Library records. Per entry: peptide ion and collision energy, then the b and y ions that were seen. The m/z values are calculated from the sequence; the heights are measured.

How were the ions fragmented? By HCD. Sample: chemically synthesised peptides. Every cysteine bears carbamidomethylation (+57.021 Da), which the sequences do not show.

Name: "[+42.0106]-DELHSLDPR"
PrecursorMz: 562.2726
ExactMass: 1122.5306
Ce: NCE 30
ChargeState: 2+
m_z: [175.119,272.172,287.087,362.690,537.230,587.315,624.262,724.374,737.346,852.373]
relInt: [50,999,20,10,80,30,40,30,10,390]
label: ["y1","y2","b2","y6++","b4","y5","b5","y6","b6","b7"]

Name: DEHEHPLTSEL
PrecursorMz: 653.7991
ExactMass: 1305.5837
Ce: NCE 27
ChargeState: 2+
m_z: [132.102,245.077,261.145,348.177,373.149,382.136,429.691,449.224,480.215,511.178,523.731,531.764,588.252,596.286,648.237,659.361,745.290,796.420,858.374,925.463,959.422,1046.454,1062.521,1175.496]
relInt: [120,40,100,130,30,110,140,130,280,190,200,190,999,80,629,340,70,30,410,40,170,80,40,130]
label: ["y1","b2","y2","y3","b6++","b3","b7++","y4","b8++","b4","b9++","y9++","b10++","y10++","b5","y6","b6","y7","b7","y8","b8","b9","y9","b10"]

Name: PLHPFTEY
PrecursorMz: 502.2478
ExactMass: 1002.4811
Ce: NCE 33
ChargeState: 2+
m_z: [182.081,211.144,296.666,311.124,347.190,348.203,411.711,412.171,445.256,592.324,656.293,693.372,822.414]
relInt: [999,30,90,20,80,789,30,30,50,170,60,160,190]
label: ["y1","b2","b5++","y2","b6++","b3","b7++","y3","b4","b5","y5","b6","b7"]

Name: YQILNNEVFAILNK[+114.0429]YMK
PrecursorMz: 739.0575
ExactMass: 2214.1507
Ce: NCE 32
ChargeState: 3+
m_z: [147.113,278.153,292.129,405.213,441.217,455.744,512.286,518.297,621.339,632.340,683.354,746.383,797.397,849.438,875.426,905.980,910.482,962.522,974.494,1023.566,1094.603,1121.563,1192.600,1241.671,1340.740]
relInt: [140,80,939,220,160,50,50,80,60,60,220,110,719,60,340,40,969,50,240,559,639,40,60,999,240]
label: ["y1","y2","b2","b3","y3","y6++","y7++","b4","y9++","b5","y4","b6","y5","y13++","b7","y14++","y6","y15++","b8","y7","y8","b9","b10","y9","y10"]

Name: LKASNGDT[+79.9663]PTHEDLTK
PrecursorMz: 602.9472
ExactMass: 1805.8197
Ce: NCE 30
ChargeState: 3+
m_z: [147.113,242.186,248.160,313.223,361.245,371.690,470.740,476.271,561.247,605.314,647.272,686.347,704.293,723.798,742.373,747.809,780.341,783.328,843.421,847.375,940.473]
relInt: [160,260,120,90,100,50,260,60,70,100,100,70,110,100,110,300,50,999,40,70,210]
label: ["y1","b2","y2","b3","y3","y6++","y8++","y4","y9++","y5","y11++","b7","y12++","b13++","y6","y13++","b14++","y14++","y7","y15++","y8"]

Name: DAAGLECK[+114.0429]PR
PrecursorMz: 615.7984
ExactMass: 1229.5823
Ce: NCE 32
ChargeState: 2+
m_z: [175.119,187.071,258.108,272.172,315.130,402.195,428.214,458.737,487.248,514.310,522.766,674.340,803.383,916.467,973.488,1044.526]
relInt: [40,400,160,290,320,40,50,50,90,160,120,639,999,230,779,210]
label: ["y1","b2","b3","y2","b4","y5++","b5","y6++","y7++","y3","y8++","y4","y5","y6","y7","y8"]

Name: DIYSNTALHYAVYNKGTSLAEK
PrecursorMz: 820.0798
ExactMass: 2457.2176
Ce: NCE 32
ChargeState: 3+
m_z: [147.113,229.118,276.155,347.193,392.182,460.277,547.309,555.793,605.327,640.846,648.356,705.378,722.378,790.907,833.473,847.449,882.968,933.491,947.516,990.513,1034.029,1110.579,1115.561,1209.647,1249.585,1280.684,1443.748,1580.807,1693.891]
relInt: [333,999,185,278,278,130,278,166,92,111,130,943,204,647,204,240,296,185,407,407,962,518,796,426,92,629,518,407,111]
label: ["y1","b2","y2","y3","b3","y4","y5","y10++","y11++","y12++","y6","y7","y13++","y14++","y8","y15++","y16++","y17++","y9","y18++","y19++","y10","y20++","y11","b11","y12","y13","y14","y15"]

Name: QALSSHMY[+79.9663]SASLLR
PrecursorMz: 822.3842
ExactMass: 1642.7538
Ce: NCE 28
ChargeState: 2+
m_z: [175.119,200.103,288.203,313.187,488.319,579.262,622.778,624.310,646.388,666.294,722.836,758.355,889.418,1020.458,1157.517,1244.549,1331.581,1444.665]
relInt: [440,230,100,230,110,979,450,70,270,919,929,330,539,999,569,529,569,90]
label: ["y1","b2","y2","b3","y4","y9++","y10++","b6","y6","y11++","y12++","y13++","y7","y8","y9","y10","y11","y12"]

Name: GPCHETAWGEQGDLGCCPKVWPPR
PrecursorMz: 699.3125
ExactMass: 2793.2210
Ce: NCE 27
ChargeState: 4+
m_z: [175.119,369.224,452.171,470.193,498.703,555.304,557.269,563.225,600.294,627.254,628.805,655.765,681.317,685.347,742.860,753.298,771.371,827.379,835.401,879.520,899.922,928.433,939.378,996.399,1125.442]
relInt: [67,266,40,93,146,93,40,93,80,53,559,40,67,400,266,240,999,320,333,53,93,266,320,186,133]
label: ["y1","y3","b4","b8++","b9++","y4","y14+++","b10++","y9++","b11++","y10++","b12++","y17+++","y11++","y12++","b7","y13++","y21+++","y14++","y7","y15++","y16++","b8","b9","b10"]